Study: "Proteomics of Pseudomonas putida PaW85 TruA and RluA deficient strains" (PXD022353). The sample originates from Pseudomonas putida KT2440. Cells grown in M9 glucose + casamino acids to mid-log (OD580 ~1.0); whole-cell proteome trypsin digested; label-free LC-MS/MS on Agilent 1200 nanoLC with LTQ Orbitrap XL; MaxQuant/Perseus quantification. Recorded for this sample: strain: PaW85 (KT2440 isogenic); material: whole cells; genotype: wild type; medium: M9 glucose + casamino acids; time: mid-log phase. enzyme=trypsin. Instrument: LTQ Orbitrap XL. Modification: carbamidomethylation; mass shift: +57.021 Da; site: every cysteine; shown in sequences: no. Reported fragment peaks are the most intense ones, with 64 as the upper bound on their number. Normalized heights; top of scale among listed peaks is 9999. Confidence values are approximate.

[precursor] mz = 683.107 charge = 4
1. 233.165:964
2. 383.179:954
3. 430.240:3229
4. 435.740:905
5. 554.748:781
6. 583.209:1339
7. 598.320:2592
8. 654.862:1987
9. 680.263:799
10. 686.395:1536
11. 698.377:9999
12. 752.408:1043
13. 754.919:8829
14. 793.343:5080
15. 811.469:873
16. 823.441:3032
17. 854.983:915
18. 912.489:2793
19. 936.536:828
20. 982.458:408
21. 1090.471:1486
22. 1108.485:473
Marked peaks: 698.377 (y12++) | 754.919 (y13++) | 793.343 (b7) | 430.240 (y4) | 823.441 (y7) | 912.489 (y16++) | 598.320 (y10++) | 654.862 (y11++) | 686.395 (y6) | 1090.471 (b10-H2O) | 583.209 (b5) | 854.983 (y15++) | 811.469 (y14++) | 936.536 (y8) | 680.263 (b6) | 554.748 (b10++) | 1108.485 (b10)
Putative IDs:
#1 SQHDDPLLDSLLSLCVLHQKPASR (confident, 99%)
Modifications: only the fixed ones
Chemical formula: C117H193N35O38S
Matched intensity: 92%
Cleavages seen: 14 of 23
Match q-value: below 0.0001
From protein: Toxin secretion ATP-binding protein (paxB, Q88RG3)
Protein's organism: Pseudomonas putida
Precursor neutral mass: 2728.399 Da
Order not shown by the fragments: S1-D5, C15-V16, Q19-K20, P21-R24